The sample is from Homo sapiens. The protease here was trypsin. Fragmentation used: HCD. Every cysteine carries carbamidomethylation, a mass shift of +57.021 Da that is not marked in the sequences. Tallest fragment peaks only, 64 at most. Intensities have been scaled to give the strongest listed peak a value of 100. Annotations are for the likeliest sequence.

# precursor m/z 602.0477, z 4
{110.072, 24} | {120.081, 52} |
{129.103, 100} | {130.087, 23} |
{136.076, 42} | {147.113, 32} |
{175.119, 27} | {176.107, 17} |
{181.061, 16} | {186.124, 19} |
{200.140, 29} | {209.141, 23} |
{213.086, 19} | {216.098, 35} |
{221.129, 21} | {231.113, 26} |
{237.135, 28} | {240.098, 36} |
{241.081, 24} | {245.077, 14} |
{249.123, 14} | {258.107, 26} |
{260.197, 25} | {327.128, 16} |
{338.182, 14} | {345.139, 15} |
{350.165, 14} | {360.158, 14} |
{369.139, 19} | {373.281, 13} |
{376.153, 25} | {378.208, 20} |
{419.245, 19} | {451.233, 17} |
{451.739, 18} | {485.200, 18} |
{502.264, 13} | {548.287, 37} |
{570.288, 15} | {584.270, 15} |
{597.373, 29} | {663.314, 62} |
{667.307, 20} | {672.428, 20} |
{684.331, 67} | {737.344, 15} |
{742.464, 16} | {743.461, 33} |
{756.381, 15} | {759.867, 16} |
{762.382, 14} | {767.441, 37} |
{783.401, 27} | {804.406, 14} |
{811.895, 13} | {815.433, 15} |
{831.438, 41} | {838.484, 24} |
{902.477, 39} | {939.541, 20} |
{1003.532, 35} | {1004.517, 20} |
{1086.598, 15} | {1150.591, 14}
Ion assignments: 110.072 immonium H, 120.081 b3-H2O++, 129.103 y1-H2O, 130.087 y1-NH3, 147.113 y1, 200.140 b2, 221.129 b5++, 260.197 y2, 327.128 internal-SQE-H2O, 338.182 internal-SHL, 345.139 internal-SQE, 373.281 y3, 451.739 y8++, 502.264 y9++, 570.288 b6, 597.373 y5, 667.307 b7-NH3, 684.331 b7, 759.867 y13-NH3++, 767.441 y7-CH4SO, 783.401 b8, 811.895 y14++, 831.438 y7, 838.484 y8-CH4SO, 902.477 y8, 1003.532 y9, 1086.598 y10-CH4SO, 1150.591 y10
Proposed peptide: AKGPSENVSQEQFTASM(+15.99)SHLLK
Estimated confidence: very strong, 99%
Molecular formula: C102H165N29O36S; Calculated monoisotopic mass: 2404.1693 Da; Bonds covered: 13 of 21; Taxon: Homo sapiens; Precursor neutral mass: 2404.162 Da; Residues the ladder does not order: A1-K2, G3-S5, S9-Q12, S16-M17, S18-H19